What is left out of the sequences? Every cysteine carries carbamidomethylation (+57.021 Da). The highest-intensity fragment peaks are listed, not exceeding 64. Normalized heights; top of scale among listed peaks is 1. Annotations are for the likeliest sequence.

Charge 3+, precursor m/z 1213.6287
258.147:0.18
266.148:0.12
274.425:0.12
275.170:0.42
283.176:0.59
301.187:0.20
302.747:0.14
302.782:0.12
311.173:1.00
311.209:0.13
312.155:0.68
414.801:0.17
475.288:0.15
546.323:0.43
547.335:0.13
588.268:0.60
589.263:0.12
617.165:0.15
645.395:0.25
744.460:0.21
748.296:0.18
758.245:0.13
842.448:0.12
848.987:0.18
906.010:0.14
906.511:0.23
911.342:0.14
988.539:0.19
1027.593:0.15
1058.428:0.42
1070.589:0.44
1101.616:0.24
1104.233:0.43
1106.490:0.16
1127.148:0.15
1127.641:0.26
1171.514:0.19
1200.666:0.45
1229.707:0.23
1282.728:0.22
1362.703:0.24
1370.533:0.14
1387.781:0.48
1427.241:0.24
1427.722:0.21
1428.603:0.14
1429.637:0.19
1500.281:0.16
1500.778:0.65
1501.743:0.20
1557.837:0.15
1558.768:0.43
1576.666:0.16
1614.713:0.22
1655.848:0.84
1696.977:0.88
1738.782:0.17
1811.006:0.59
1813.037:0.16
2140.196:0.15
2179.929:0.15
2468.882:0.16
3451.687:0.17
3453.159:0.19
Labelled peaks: y(2)-NH3 = 258.15; y(2) = 275.17; b(4)-H2O = 311.17; internal PVD = 312.16; y(4) = 475.29; y(5) = 546.32; internal PVDFE = 588.27; y(6) = 645.40; y(7) = 744.46; internal PVDFEC = 748.30; y(8)-NH3 = 842.45; y(16)^2 = 848.99; y(17)^2 = 906.01; y(17)^2+i = 906.51; y(9) = 988.54; y(20)^2 = 1070.59; y(10) = 1101.62; y(21)^2 = 1127.15; y(21)^2+i = 1127.64; y(22)^2 = 1200.67; y(11) = 1229.71; y(12)-H2O = 1282.73; y(13) = 1387.78; y(26)^2 = 1500.28; y(29)^2 = 1655.85; y(16) = 1696.98; y(17) = 1811.01; y(20) = 2140.20
Ranking: {"AASVPVDFECYFLSEINPVLSAKLEDVVASIQK": "99%"}
Modified residues: only the fixed ones
Formula: C165H260N38O52S
Precursor mass error: +1.5 ppm
Share of listed intensity explained: 57%
Bond coverage: 16 of 32
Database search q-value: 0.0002
Source protein: Isocitric dehydrogenase subunit beta (Idh3b, Q9VD58)
Position in protein: 62-94
Protein's organism: Drosophila melanogaster
Order taken from the database: A1-V4, P5-D7, F8-Y11, S14-I16, P18-L20, S21-A22, E25-D26, S30-I31, Q32-K33

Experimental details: Taxonomy: Drosophila melanogaster. Digestion enzyme: trypsin. Fragmentation by HCD; spectra measured on Q Exactive HF.